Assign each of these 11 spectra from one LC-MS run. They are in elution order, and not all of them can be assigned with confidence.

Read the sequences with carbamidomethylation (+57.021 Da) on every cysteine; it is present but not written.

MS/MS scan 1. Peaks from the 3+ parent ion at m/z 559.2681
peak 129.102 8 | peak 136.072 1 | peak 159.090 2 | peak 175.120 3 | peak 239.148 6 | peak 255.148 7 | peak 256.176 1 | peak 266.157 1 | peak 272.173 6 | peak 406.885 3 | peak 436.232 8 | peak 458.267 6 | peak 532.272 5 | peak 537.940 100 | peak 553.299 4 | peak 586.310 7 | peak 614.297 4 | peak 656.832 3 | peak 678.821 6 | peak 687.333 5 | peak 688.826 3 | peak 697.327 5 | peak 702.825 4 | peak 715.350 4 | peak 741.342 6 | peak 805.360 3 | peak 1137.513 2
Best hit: VRETGM[+15.9949]DREQWPR
Reliability: 99%
Next best: nothing close
Mods: oxidation on M6
Calculated monoisotopic mass: 1674.7896 Da
Marked peaks: parent-CH4SO+++ = 537.940, y6++ = 436.232, y4+ = 586.310, y2-NH3+ = 255.148, y2+ = 272.173, b2-NH3+ = 239.148, b11++ = 702.825, y5+ = 715.350, y1+ = 175.120, b7+ = 805.360, imm(W) = 159.090, b2+ = 256.176

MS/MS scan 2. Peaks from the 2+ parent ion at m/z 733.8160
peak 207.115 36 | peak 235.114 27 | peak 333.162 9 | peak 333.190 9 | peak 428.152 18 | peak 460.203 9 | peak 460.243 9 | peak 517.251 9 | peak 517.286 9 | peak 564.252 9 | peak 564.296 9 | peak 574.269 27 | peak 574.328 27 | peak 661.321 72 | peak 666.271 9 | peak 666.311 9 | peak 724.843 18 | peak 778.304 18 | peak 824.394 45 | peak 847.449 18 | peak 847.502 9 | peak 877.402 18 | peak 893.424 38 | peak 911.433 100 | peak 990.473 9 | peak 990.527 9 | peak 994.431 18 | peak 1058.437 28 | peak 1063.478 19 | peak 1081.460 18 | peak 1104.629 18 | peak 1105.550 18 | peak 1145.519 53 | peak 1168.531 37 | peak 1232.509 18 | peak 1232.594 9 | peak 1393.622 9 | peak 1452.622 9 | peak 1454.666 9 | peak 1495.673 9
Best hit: SFSSM[+15.9949]SYSGPSASR
Reliability: 90%
Next best: nothing close
Mods: oxidation on M5
Calculated monoisotopic mass: 1465.6144 Da
Marked peaks: y9+ = 911.433, y7+ = 661.321, y8+ = 824.394, y9-H2O+ = 893.424, a2+ = 207.115, y10+ = 1058.437, y12+ = 1232.509, y3+ = 333.190, y11-H2O++ = 564.252

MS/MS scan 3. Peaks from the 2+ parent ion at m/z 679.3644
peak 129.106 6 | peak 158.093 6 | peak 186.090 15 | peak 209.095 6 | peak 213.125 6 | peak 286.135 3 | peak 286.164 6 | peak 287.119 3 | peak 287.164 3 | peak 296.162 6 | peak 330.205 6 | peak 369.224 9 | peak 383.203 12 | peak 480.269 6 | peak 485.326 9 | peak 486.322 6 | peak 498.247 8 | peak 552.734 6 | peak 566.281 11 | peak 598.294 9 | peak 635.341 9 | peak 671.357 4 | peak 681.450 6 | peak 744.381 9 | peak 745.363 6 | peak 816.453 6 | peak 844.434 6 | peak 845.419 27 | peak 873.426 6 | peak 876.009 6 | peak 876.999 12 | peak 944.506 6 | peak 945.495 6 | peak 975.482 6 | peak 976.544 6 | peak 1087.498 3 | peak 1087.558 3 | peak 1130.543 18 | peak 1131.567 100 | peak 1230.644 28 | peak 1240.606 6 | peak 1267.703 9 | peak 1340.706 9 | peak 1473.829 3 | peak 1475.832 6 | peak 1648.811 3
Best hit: KVGEVTFVDAHR
Reliability: 90%
Next best: nothing close
Mods: none
Calculated monoisotopic mass: 1356.7150 Da
Marked peaks: y7+ = 845.419, y10+ = 1130.543, y6+ = 744.381, y4+ = 498.247, y1-NH3+ = 158.093, y8+ = 944.506

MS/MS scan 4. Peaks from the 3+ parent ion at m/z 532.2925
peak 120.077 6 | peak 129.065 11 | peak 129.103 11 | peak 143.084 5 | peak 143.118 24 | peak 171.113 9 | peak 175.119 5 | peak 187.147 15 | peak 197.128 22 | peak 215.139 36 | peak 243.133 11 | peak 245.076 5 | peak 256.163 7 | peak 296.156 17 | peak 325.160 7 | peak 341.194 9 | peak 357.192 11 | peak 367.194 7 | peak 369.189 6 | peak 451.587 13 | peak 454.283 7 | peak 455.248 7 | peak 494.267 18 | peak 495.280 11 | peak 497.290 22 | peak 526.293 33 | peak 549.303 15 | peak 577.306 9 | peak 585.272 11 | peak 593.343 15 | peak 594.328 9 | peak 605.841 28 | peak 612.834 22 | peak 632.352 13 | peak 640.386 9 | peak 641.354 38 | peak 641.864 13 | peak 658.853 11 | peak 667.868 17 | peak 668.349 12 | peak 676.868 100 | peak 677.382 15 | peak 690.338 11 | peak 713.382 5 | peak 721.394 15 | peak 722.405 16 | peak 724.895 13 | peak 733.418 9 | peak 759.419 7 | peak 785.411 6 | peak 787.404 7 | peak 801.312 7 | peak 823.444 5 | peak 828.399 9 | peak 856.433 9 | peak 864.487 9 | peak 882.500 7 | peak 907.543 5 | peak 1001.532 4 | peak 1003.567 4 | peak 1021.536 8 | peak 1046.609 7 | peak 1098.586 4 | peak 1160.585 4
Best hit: EIAALIRDTDRHGK
Reliability: 99%
Next best: nothing close
Mods: none
Calculated monoisotopic mass: 1593.8587 Da
Marked peaks: y12++ = 676.868, y11++ = 641.354, a2+ = 215.139, parent-H2O+++ = 526.293, y10++ = 605.841, y4+ = 497.290, b3-H2O+ = 296.156, y12-H2O++ = 667.868, y9++ = 549.303, y11-H2O++ = 632.352, b13++ = 724.895, y12+++ = 451.587, y12-NH3++ = 668.349, b2+ = 243.133, y6++ = 357.192, y1-H2O+ = 129.103, y13++ = 733.418, y3+ = 341.194, y7+ = 828.399, b8-H2O+ = 864.487, b4-H2O+ = 367.194, b8+ = 882.500, internal AA = 143.084, y6+ = 713.382, b10+ = 1098.586

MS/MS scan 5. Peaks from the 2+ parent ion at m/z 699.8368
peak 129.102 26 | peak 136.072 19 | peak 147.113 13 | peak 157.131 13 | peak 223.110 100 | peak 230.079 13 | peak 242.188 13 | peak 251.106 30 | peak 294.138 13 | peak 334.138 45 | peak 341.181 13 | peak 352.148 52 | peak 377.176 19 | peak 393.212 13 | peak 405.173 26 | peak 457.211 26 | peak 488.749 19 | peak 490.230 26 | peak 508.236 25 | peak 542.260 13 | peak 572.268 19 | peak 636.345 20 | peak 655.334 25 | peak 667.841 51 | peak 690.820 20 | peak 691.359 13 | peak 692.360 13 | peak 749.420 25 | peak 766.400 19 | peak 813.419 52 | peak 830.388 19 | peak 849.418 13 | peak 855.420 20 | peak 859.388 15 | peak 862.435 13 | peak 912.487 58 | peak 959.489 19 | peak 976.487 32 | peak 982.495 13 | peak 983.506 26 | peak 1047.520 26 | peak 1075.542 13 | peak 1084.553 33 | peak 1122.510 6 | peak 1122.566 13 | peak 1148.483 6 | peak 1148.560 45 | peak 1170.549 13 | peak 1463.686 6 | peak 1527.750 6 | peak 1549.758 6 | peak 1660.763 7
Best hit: SYTAYIKDYM[+15.9949]K
Reliability: 99%
Next best: nothing close
Mods: oxidation on M10
Calculated monoisotopic mass: 1397.6537 Da
Marked peaks: a2+ = 223.110, y7-CH4SO+ = 912.487, b3+ = 352.148, y6+ = 813.419, parent-CH4SO++ = 667.841, b3-H2O+ = 334.138, y9+ = 1148.560, y7+ = 976.487, b2+ = 251.106, b4-H2O+ = 405.173, y1-H2O+ = 129.102, y3+ = 457.211, y8+ = 1047.520, y6-CH4SO+ = 749.420, parent-H2O++ = 690.820, y7++ = 488.749, y1+ = 147.113, internal IK = 242.188, y3-CH4SO+ = 393.212

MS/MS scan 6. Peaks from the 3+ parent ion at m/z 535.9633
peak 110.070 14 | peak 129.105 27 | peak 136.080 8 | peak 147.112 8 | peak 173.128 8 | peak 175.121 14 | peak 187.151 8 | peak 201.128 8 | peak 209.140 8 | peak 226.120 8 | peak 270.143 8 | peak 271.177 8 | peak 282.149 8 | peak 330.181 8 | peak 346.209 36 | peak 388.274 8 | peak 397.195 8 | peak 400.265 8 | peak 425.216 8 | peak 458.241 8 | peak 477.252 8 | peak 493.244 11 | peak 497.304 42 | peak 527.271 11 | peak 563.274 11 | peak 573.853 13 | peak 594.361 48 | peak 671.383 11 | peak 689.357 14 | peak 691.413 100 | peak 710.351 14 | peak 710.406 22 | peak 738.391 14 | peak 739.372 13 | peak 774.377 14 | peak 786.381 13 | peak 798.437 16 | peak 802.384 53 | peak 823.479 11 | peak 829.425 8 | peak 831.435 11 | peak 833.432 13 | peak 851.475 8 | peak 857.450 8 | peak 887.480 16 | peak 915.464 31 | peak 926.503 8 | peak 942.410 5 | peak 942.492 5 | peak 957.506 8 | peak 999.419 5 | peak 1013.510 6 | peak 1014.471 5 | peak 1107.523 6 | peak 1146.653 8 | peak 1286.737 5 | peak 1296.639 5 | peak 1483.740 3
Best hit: SRPM[+15.9949]GGSLLPPPPGVK
Reliability: 90%
Next best: nothing close
Mods: oxidation on M4
Calculated monoisotopic mass: 1604.8708 Da
Marked peaks: y7+ = 691.413, b8+ = 802.384, y6+ = 594.361, y5+ = 497.304, y7++ = 346.209, b9+ = 915.464, b8-CH4SO+ = 738.391, y1+ = 147.112, b9++ = 458.241

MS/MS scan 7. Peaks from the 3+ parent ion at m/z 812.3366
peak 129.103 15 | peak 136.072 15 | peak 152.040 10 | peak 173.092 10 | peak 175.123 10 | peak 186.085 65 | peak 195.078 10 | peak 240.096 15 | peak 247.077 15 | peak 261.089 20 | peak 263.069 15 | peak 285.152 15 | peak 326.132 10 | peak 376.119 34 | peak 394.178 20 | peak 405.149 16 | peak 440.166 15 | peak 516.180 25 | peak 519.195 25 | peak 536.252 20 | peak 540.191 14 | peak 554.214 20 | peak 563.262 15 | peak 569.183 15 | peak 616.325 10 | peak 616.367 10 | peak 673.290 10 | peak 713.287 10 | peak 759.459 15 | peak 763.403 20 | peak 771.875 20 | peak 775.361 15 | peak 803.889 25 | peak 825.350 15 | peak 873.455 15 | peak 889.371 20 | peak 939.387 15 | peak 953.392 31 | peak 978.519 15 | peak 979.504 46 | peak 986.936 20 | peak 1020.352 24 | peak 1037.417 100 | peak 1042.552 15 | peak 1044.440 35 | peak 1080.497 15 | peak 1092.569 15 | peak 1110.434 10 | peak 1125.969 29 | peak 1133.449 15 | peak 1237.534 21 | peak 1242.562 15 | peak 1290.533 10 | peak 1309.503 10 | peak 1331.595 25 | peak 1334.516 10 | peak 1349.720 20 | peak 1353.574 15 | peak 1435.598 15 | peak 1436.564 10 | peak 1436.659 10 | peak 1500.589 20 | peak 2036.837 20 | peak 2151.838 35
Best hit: GQVDMEYIM[+15.9949]DSLPDRDCSCK
Reliability: 55%
Next best: GQVDM[+15.9949]EYIMDSLPDRDCSCK [35%]
Positional isomers that this scan does not fully resolve.
Marked peaks (top candidate): y8+ = 1037.417, b2+ = 186.085, internal DME = 376.119, y10+ = 1237.534, y3+ = 394.178, y4+ = 554.214, b3+ = 285.152, y12-CH4SO+ = 1435.598, y1-H2O+ = 129.103, y6+ = 825.350, y9-NH3+ = 1133.449

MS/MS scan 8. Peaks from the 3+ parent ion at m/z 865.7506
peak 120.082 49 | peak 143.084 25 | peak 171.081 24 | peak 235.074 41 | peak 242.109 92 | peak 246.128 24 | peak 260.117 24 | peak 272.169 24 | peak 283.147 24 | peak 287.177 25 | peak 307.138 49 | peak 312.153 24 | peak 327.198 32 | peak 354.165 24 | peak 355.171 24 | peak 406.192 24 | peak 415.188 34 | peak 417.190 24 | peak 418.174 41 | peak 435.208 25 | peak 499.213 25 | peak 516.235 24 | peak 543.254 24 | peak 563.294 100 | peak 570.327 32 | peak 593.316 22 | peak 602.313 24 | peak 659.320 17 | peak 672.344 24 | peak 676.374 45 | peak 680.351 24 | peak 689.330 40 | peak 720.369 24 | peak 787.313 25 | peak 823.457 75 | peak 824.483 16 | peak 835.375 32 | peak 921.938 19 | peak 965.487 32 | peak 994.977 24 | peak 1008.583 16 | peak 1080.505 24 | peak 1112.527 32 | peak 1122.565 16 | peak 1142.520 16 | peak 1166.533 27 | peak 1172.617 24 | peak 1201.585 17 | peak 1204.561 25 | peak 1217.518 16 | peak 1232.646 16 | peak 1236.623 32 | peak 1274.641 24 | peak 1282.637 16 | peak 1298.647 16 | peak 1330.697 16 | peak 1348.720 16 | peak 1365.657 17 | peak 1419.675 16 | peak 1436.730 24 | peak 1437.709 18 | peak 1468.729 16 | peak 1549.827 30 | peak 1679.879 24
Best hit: STAISM[+15.9949]FYELAENDLAFIKQCK
Reliability: 90%
Next best: nothing close
Mods: oxidation on M6
Calculated monoisotopic mass: 2594.2397 Da
Marked peaks: y4+ = 563.294, b3-H2O+ = 242.109, y6+ = 823.457, imm(F) = 120.082, y2+ = 307.138, y5+ = 676.374, y3-NH3+ = 418.174, y10+ = 1236.623, y13+ = 1549.827, y3+ = 435.208, internal YEL = 406.192, y3-H2O+ = 417.190, y16++ = 994.977, y12+ = 1436.730, y11+ = 1365.657, y12-NH3+ = 1419.675

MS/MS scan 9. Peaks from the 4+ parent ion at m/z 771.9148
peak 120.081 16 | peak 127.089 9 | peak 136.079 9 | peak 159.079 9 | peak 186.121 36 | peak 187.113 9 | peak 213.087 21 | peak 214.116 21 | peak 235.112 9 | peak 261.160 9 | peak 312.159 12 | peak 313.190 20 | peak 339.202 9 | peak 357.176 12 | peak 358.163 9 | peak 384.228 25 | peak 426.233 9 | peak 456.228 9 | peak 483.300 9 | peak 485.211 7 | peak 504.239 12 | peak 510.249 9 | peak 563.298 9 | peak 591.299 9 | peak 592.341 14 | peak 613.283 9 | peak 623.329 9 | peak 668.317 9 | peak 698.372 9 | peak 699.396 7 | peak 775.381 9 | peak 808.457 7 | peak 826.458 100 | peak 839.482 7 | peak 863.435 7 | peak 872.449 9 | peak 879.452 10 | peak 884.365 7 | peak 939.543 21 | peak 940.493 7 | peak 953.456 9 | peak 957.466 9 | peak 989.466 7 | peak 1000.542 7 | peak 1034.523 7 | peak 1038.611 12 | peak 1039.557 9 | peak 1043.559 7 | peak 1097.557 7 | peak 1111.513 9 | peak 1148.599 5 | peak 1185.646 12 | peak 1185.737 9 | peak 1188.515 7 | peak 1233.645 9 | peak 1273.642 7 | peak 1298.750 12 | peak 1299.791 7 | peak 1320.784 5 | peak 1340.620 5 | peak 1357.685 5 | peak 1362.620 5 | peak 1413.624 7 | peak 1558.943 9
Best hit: NVVAVPDVTEATSGADFLIFVIPHQFIGK
Reliability: 90%
Next best: nothing close
Mods: none
Calculated monoisotopic mass: 3083.6332 Da
Marked peaks: y7+ = 826.458, a2+ = 186.121, b4+ = 384.228, y8+ = 939.543, b2+ = 214.116, internal PD = 213.087, b3+ = 313.190, imm(F) = 120.081, y5+ = 592.341, y11+ = 1298.750, y9+ = 1038.611, internal PDVTEA = 613.283, internal FL = 261.160, b5+ = 483.300, internal PHQF = 510.249, internal PHQFI = 623.329, y13+ = 1558.943

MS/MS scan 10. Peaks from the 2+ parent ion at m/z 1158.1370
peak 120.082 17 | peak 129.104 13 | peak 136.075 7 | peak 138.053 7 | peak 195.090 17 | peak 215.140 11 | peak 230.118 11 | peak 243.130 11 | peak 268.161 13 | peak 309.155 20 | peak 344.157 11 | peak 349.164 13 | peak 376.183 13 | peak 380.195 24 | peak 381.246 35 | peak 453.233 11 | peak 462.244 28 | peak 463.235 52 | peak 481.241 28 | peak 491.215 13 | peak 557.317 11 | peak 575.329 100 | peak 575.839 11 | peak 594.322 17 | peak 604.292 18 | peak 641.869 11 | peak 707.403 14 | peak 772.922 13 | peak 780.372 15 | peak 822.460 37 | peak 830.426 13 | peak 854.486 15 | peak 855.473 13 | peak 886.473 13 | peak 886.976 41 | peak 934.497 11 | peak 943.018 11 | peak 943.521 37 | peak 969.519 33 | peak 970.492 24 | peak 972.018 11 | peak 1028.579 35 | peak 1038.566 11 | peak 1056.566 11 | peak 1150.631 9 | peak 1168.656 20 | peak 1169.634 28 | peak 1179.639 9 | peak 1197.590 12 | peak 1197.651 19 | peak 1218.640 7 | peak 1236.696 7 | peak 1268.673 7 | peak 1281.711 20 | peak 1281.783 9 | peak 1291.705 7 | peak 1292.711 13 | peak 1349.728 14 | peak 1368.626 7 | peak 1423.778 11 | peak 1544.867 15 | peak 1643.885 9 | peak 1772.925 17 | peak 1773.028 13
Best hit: GHPGIIPPNATLIFDVELIGLE
Reliability: 90%
Next best: nothing close
Mods: none
Calculated monoisotopic mass: 2314.2573 Da
Marked peaks: b6+ = 575.329, b5+ = 462.244, internal PPNAT = 481.241, internal PPNA = 380.195, b13+ = 1281.711, internal PPN = 309.155, b12+ = 1168.656, imm(F) = 120.082, b2+ = 195.090, internal PPNATL = 594.322, b4+ = 349.164, internal FDVE = 491.215, b17++ = 886.473, b18-NH3++ = 934.497, y2-H2O+ = 243.130, b6-H2O+ = 557.317, b18++ = 943.018, b12-H2O+ = 1150.631, y15+ = 1643.885

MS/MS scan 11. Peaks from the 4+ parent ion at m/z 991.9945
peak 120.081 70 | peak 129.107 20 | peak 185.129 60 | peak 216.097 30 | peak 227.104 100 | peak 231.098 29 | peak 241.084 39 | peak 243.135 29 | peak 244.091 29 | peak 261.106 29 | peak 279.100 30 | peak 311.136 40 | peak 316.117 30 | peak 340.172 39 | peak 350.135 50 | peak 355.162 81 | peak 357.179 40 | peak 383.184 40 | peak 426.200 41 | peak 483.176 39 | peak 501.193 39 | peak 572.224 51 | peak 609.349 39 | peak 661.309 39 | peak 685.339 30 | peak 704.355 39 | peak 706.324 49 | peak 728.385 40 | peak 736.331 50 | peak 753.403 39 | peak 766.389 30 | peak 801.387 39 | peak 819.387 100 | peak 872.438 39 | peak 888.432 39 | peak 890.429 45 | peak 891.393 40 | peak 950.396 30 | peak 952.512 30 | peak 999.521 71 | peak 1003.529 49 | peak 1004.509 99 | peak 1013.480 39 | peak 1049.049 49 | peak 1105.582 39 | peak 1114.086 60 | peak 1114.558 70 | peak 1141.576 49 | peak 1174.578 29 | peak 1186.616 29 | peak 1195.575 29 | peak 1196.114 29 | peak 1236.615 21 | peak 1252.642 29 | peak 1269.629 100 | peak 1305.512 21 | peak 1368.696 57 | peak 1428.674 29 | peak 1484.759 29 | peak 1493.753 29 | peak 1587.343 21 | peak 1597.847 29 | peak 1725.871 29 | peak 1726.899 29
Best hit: AILGGEYDALPEQAFYMVGTIEEVVQKAEKLAEEHS
Reliability: 90%
Next best: nothing close
Mods: none
Calculated monoisotopic mass: 3963.9452 Da
Marked peaks: b8+ = 819.387, y11+ = 1269.629, imm(F) = 120.081, b2+ = 185.129, y20++ = 1114.086, y12+ = 1368.696, y5+ = 572.224, internal GEY = 350.135, y10+ = 1141.576, b10+ = 1003.529, b9+ = 890.429, b7+ = 704.355, y4-H2O+ = 483.176, y4+ = 501.193, b8-H2O+ = 801.387, y9+ = 1013.480, y21++ = 1195.575, internal GGE = 244.091, y21-H2O++ = 1186.616, b14+ = 1428.674, y15+ = 1725.871

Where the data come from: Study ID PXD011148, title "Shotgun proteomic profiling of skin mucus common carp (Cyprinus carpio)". organism=Cyprinus carpio. The sample: material: skin mucus; treatment: Ichthyophthirius multifiliis exposure by cohabitation; time: 9 days post-exposure; group: exposed 9 days. Digestion of the proteins employed trypsin. The mass spectrometer used for acquisition was TripleTOF 5600.